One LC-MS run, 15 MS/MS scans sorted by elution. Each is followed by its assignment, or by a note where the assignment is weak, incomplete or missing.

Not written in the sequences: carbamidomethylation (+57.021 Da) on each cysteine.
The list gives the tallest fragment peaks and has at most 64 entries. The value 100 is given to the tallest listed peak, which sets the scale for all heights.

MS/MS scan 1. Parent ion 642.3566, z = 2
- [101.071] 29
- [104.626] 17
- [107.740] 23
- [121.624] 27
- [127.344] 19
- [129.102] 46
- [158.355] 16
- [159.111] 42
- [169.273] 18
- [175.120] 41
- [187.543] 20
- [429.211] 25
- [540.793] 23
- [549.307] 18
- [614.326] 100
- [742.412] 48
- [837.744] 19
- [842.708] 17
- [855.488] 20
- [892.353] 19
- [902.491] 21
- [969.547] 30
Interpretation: SVQNIKPQVDR - very high
PTMs: none
Calculated monoisotopic mass: 1282.6993 Da
Protein's organism: Aspergillus brasiliensis
Identified fragments: 614.326 -> y5+; 742.412 -> y6+; 159.111 -> a2+; 175.120 -> y1+; 969.547 -> y8+; 101.071 -> Q immonium; 429.211 -> b4+; 540.793 -> y9-NH3++; 549.307 -> y9++

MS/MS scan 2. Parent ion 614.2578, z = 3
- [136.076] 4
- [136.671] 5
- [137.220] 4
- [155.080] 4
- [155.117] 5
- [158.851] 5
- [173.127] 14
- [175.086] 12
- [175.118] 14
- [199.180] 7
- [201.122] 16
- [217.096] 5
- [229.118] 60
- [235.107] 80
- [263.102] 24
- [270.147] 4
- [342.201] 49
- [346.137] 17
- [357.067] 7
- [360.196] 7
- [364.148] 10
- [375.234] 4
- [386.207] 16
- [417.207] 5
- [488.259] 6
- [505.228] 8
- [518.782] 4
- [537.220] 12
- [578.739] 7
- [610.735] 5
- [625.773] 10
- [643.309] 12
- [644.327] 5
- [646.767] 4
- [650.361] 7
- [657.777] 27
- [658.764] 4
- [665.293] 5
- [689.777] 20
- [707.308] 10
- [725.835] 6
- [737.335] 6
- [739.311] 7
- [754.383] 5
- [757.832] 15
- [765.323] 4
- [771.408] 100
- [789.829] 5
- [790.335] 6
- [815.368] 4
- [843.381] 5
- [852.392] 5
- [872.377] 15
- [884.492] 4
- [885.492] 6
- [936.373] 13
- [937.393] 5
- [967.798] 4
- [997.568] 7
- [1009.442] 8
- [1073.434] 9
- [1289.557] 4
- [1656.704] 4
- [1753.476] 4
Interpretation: DFTVSAM[+15.9949]HGDM[+15.9949]EQGQR - very high
PTMs: oxidation on M7 and oxidation on M11
Calculated monoisotopic mass: 1839.7516 Da
Protein's organism: Aspergillus brasiliensis
Identified fragments: 235.107 -> a2+; 657.777 -> y12-CH4SO++; 263.102 -> b2+; 689.777 -> y12++; 346.137 -> b3-H2O+; 872.377 -> y8-CH4SO+; 757.832 -> y14-CH4SO++; 175.118 -> y1+; 936.373 -> y8+; 537.220 -> y9++; 707.308 -> y13-CH4SO++; 364.148 -> b3+; 1073.434 -> y9+; 1009.442 -> y9-CH4SO+; 360.196 -> y3+; 578.739 -> y10-CH4SO++; 739.311 -> y13++; 488.259 -> y4+; 790.335 -> y14++ iso1; 610.735 -> y10++; 789.829 -> y14++

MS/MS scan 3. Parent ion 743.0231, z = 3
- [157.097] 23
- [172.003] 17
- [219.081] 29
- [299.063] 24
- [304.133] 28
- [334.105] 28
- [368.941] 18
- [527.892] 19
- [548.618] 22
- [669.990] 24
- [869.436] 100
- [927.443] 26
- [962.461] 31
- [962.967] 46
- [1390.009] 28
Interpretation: GVM[+15.9949]ADPTTSEYEKEKLQER - low
Identified fragments: 869.436 -> y14++; 962.967 -> b17++ iso1; 962.461 -> b17++; 304.133 -> b3+; 334.105 -> int M[+15.9949]AD; 157.097 -> b2+

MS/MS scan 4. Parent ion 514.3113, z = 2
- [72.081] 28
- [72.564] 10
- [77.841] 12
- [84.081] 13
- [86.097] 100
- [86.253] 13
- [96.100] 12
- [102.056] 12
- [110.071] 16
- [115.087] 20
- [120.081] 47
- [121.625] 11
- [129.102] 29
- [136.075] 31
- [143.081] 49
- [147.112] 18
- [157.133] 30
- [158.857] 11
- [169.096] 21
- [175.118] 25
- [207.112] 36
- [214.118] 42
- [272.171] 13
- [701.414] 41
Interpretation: AAAIGSSPIIK - high
PTMs: none
Calculated monoisotopic mass: 1026.6073 Da
Protein's organism: Aspergillus brasiliensis
Identified fragments: 86.097 -> L/I immonium; 143.081 -> b2+; 214.118 -> b3+; 701.414 -> y7+; 129.102 -> y1-H2O+; 115.087 -> a2+; 147.112 -> y1+; 84.081 -> K-NH3 immonium

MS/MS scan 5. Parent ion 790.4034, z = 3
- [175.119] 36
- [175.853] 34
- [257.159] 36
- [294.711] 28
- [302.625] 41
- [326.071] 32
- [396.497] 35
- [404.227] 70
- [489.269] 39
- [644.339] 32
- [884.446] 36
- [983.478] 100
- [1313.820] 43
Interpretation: AGKFPTPVSHAEDMANKVNEVK - low
Identified fragments: 983.478 -> y18++; 404.227 -> b4+; 489.269 -> y4+; 257.159 -> b3+; 884.446 -> y16++

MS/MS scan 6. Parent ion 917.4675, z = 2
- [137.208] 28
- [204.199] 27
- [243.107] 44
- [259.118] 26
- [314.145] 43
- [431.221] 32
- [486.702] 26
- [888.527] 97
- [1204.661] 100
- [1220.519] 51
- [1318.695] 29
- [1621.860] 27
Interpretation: NQAAMNPTNTIFDIKR - high
PTMs: none
Calculated monoisotopic mass: 1832.9203 Da
Protein's organism: Aspergillus brasiliensis
Identified fragments: 1204.661 -> y10+; 243.107 -> b2+; 314.145 -> b3+; 1318.695 -> y11+

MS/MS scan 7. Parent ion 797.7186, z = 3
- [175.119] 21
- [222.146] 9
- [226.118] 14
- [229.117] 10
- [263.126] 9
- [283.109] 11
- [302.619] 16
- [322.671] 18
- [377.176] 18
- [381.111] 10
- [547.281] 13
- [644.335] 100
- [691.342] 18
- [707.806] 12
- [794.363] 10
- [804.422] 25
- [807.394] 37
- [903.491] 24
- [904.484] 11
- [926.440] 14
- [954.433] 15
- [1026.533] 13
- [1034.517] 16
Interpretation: KDLYGNIVMSGGTTM[+15.9949]YPGISDR - high
PTMs: oxidation on M15
Calculated monoisotopic mass: 2390.1246 Da
Protein's organism: Aspergillus brasiliensis
Identified fragments: 644.335 -> y6+; 807.394 -> y7+; 804.422 -> b7+; 903.491 -> b8+; 175.119 -> y1+; 322.671 -> y6++; 691.342 -> b6+; 377.176 -> y3+; 954.433 -> y8+; 226.118 -> b2-H2O+; 547.281 -> y5+; 794.363 -> y15++; 229.117 -> int DL

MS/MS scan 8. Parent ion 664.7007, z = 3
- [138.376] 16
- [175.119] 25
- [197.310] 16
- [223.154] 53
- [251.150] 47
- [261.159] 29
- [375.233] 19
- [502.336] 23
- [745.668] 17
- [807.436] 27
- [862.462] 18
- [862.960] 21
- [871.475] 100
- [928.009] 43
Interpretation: HLQLAIRGDEELDTLIR - high
PTMs: none
Calculated monoisotopic mass: 1991.0800 Da
Protein's organism: Aspergillus brasiliensis
Identified fragments: 871.475 -> y15++; 223.154 -> a2+; 251.150 -> b2+; 928.009 -> y16++; 807.436 -> y14++; 175.119 -> y1+; 502.336 -> y4+; 862.960 -> y15-NH3++; 862.462 -> y15-H2O++

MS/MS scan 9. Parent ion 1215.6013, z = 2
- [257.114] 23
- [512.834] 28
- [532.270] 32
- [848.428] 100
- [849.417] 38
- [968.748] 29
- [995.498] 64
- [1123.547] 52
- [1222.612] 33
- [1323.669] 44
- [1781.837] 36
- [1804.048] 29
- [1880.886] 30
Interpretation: TFTTVVDNQTTVQFPVYQGER - high
PTMs: none
Calculated monoisotopic mass: 2429.1863 Da
Protein's organism: Aspergillus brasiliensis
Identified fragments: 848.428 -> y7+; 995.498 -> y8+; 1123.547 -> y9+; 1323.669 -> y11+; 1781.837 -> y15+; 1222.612 -> y10+; 532.270 -> b5-H2O+; 1880.886 -> y16+

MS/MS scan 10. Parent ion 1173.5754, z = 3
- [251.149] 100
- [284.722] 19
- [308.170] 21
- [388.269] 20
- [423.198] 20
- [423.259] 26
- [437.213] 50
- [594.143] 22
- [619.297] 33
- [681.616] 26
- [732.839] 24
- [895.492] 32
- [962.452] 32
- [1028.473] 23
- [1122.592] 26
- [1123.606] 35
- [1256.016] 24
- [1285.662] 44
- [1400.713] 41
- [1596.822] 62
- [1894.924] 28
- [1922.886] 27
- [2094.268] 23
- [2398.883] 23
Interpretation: LHGEPLFSSHMIDLSEEPVDYNIQTTAAYLK - high
PTMs: none
Calculated monoisotopic mass: 3517.7075 Da
Protein's organism: Aspergillus brasiliensis
Identified fragments: 251.149 -> b2+; 1596.822 -> y14+; 437.213 -> b4+; 1285.662 -> y11+; 1400.713 -> y12+; 895.492 -> y8+; 1922.886 -> b17+; 423.259 -> y3+; 732.839 -> b13++; 308.170 -> b3+

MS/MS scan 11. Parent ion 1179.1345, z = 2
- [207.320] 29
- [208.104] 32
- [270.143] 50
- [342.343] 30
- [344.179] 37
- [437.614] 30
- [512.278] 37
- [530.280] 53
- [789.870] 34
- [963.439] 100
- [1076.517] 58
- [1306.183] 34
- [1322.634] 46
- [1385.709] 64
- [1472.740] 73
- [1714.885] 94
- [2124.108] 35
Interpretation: SVTLELGGKSPLVIWDDADLTK - high
PTMs: none
Calculated monoisotopic mass: 2356.2526 Da
Protein's organism: Aspergillus brasiliensis
Identified fragments: 963.439 -> y8+; 1714.885 -> y16+; 1472.740 -> y13+; 1385.709 -> y12+; 1076.517 -> y9+; 530.280 -> b5+; 270.143 -> b3-H2O+; 512.278 -> b5-H2O+; 344.179 -> int TLE

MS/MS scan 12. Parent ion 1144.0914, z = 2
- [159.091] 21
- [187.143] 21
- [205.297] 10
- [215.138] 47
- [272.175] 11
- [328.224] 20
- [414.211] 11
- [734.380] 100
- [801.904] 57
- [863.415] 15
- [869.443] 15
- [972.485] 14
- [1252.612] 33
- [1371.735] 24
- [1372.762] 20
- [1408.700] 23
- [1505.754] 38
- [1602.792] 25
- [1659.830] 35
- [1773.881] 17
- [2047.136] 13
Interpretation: TILWNGPPGVFELEPFANGTK - very high
PTMs: none
Calculated monoisotopic mass: 2286.1685 Da
Protein's organism: Aspergillus brasiliensis
Identified fragments: 734.380 -> y7+; 801.904 -> y15++; 215.138 -> b2+; 1505.754 -> y14+; 1659.830 -> y16+; 1252.612 -> y11+; 1602.792 -> y15+; 1408.700 -> y13+; 187.143 -> a2+; 159.091 -> W immonium; 328.224 -> b3+; 1773.881 -> y17+; 863.415 -> y8+; 414.211 -> int LWN

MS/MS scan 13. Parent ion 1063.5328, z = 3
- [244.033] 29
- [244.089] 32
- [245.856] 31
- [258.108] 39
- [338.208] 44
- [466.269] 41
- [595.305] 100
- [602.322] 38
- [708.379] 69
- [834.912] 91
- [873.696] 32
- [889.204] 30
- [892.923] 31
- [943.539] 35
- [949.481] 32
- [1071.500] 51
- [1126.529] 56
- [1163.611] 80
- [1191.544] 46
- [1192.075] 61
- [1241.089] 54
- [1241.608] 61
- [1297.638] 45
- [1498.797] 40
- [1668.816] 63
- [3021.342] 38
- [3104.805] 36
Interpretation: [-17.0265]-QLLQEIVIQEDLDPFEASKETAEEFKR - low
Identified fragments: 595.305 -> b5+; 834.912 -> y14++; 708.379 -> b6+; 1668.816 -> y14+; 1126.529 -> y19-NH3++; 1241.089 -> y21++; 1297.638 -> y22++; 338.208 -> b3+; 466.269 -> b4+; 258.108 -> int QE

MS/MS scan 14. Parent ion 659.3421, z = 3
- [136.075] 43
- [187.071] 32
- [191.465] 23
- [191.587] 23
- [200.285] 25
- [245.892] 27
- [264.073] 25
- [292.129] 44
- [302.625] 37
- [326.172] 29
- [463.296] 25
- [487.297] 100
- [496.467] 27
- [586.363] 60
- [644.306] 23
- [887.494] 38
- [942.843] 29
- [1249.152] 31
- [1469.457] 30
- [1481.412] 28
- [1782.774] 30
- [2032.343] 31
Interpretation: GEADQAIYQLETAVGAAIR - low
Identified fragments: 487.297 -> y5+; 586.363 -> y6+; 136.075 -> Y immonium; 887.494 -> y9+; 187.071 -> b2+

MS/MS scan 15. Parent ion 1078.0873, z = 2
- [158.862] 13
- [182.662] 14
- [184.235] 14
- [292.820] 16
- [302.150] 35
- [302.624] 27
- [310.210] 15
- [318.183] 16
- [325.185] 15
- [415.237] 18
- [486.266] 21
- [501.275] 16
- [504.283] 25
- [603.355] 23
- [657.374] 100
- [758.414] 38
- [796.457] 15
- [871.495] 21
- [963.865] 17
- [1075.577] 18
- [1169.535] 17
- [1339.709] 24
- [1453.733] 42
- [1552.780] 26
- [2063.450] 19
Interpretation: ATFLAVVNTYGFLTPNLWK - high
PTMs: none
Calculated monoisotopic mass: 2154.1514 Da
Protein's organism: Aspergillus brasiliensis
Identified fragments: 657.374 -> y5+; 1453.733 -> y12+; 758.414 -> y6+; 302.150 -> b3-H2O+; 504.283 -> b5+; 1339.709 -> y11+; 603.355 -> b6+; 486.266 -> b5-H2O+; 871.495 -> y7+; 415.237 -> b4-H2O+; 1075.577 -> y9+; 318.183 -> int GFL; 325.185 -> int PNL

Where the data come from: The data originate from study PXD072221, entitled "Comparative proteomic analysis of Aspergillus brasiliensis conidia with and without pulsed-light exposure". Sample source (organism): Aspergillus brasiliensis CBS 101740. Sample details: strain: CBS 101740; material: conidia; treatment: pulsed light; dose: 1.24 J/cm2. The protein sample was treated with trypsin for digestion. The peptides were measured on Q Exactive HF.